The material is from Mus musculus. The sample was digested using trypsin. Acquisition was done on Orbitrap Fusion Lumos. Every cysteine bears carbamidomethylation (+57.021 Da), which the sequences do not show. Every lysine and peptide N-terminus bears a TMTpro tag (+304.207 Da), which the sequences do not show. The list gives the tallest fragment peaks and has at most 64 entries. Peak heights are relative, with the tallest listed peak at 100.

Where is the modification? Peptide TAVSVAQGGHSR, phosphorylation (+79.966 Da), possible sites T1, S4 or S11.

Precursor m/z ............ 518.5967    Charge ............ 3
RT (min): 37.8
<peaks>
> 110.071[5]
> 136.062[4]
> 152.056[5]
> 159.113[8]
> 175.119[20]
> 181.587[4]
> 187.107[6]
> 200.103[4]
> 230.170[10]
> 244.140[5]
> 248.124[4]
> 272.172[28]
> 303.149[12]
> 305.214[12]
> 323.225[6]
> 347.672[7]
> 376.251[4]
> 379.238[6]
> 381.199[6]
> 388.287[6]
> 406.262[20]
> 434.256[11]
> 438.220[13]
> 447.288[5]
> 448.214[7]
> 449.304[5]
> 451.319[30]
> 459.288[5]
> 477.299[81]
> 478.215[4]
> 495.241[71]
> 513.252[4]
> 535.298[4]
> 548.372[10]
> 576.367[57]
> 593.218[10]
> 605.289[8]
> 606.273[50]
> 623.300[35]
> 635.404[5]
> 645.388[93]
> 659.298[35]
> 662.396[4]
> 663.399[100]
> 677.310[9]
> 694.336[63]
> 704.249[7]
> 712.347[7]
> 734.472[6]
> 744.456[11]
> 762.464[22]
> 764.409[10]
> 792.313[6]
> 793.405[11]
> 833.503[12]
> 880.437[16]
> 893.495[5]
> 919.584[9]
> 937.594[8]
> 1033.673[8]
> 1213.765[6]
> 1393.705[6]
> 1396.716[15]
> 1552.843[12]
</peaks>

There is a fit between b4 at 663.399, b5 at 762.464 and b6 at 833.503 and S11, and none between b4 at 663.399, b5 at 762.464 and b6 at 833.503 and S4. The fragment evidence, b2 at 477.299, b3 at 576.367 and b4 at 663.399, agrees with S11 but not with T1. The modified site is S11, giving TAVSVAQGGHS[+79.9663]R.

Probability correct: 0.99
Matched peaks: y1 175.119, y5 593.218, y7 792.313, b1 406.262, b2 477.299, b3 576.367, b4 663.399, b5 762.464, b6 833.503, y2-H3PO4 244.140, y3-H3PO4 381.199, y4-H3PO4 438.220, y5-H3PO4 495.241, y5-H3PO4^2 248.124, y6-H3PO4 623.300, y6-NH3 704.249, y7-H3PO4 694.336, y7-H3PO4^2 347.672, y8-H3PO4 793.405, y9-H3PO4 880.437, b2-H2O 459.288, b4-H2O 645.388, b5-H2O 744.456, a2 449.304, a3 548.372, a4 635.404, a5 734.472, int(VS-CO) 159.113, int(VS) 187.107, int(AQ) 200.103, Imm-H 110.071, intact tag 305.214